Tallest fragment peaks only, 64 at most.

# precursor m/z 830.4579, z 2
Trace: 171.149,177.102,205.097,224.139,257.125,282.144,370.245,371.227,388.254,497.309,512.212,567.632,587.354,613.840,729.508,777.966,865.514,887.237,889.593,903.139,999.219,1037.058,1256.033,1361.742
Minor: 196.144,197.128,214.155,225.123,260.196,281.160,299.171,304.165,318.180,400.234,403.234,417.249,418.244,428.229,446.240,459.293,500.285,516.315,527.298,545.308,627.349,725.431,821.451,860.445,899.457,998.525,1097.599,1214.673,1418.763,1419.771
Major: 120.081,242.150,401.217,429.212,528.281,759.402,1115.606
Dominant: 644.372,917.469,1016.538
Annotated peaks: y2 +IK 260.196, y3 +Q 388.254, y4 +A 459.293, y5 +G 516.315, y6 +A 587.354, y8 +N(+0.98)G 759.402, y9 +T 860.445, y10 +G 917.469, y12 +VV 1115.606, y13 +V 1214.673, y14 +F 1361.742, y15 +G 1418.763, b2 +QL 242.150, b3 +G 299.171, b4 +F 446.240, b5 +V 545.308, b6 +V 644.372, b10 1016.538, y3-H2O 370.245, y3-NH3 371.227, y10-H2O 899.457, y12-H2O 1097.599, b2-H2O 224.139, b2-NH3 225.123, b3-H2O 281.160, b3-NH3 282.144, b4-H2O 428.229, b4-NH3 429.212, b5-H2O 527.298, b5-NH3 528.281, b6-NH3 627.349, b7-H2O 725.431, b10-H2O 998.525, a2 214.155, a4 418.244, prec-H2O++ 821.451, int GF-CO 177.102, int GF 205.097, int GAQ 257.125, int GFV 304.165, int LGF 318.180, int GFVV 403.234, int LGFV 417.249, F immonium 120.081, y15 13C 1419.771
Interpretation: QLGFVVVGTN(+0.98)GAGAQIK (confidence 98%)
Theoretical neutral mass: 1658.8992 Da
Mass error: +1.3 ppm
Share of listed intensity explained: 85%
From protein: Uncharacterized protein (THSYN_28855, A0A2K8UG91)
Organism: Candidatus Thiodictyon
Residues the ladder does not order: Q1-L2, I16-K17

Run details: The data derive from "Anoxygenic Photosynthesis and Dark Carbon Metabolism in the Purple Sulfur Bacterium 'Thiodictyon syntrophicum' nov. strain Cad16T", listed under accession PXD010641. Taxonomy: Candidatus Thiodictyon syntrophicum str. Cad16. Recorded for this sample: strain: Cad16T; genome: GCA_002813775.1; material: cells from in situ dialysis bag culture; medium: autotrophic Pfennig's medium II; setting: Lake Cadagno chemocline, in situ. Digestion protease: trypsin. Acquisition: HCD on Q Exactive.